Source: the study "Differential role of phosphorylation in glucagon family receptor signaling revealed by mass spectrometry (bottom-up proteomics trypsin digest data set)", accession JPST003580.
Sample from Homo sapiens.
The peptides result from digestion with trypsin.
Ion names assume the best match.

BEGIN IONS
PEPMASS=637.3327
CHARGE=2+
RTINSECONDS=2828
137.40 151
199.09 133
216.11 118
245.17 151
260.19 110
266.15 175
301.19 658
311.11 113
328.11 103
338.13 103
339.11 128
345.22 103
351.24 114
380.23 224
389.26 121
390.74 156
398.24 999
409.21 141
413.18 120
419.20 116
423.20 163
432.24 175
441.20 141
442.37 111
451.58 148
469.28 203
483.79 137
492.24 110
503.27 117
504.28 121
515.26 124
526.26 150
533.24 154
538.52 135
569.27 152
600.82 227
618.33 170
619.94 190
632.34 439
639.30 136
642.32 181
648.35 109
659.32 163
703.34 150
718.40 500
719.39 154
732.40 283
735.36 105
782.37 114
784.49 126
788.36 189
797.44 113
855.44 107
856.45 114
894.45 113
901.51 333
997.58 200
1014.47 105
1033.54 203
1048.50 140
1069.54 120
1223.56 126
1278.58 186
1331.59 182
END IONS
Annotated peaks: {"y3+ +PGK": 301.19, "y4+ +P": 398.24, "y5+ +A": 469.28, "y6+ +Y": 632.34, "y9+ +GLV": 901.51, "b5+": 642.32, "y4-H2O+": 380.23, "a1+": 216.11, "internal APP": 266.15}
Sequence: (cam)-WEGLVYAPPGK
Confidence: moderate, 75%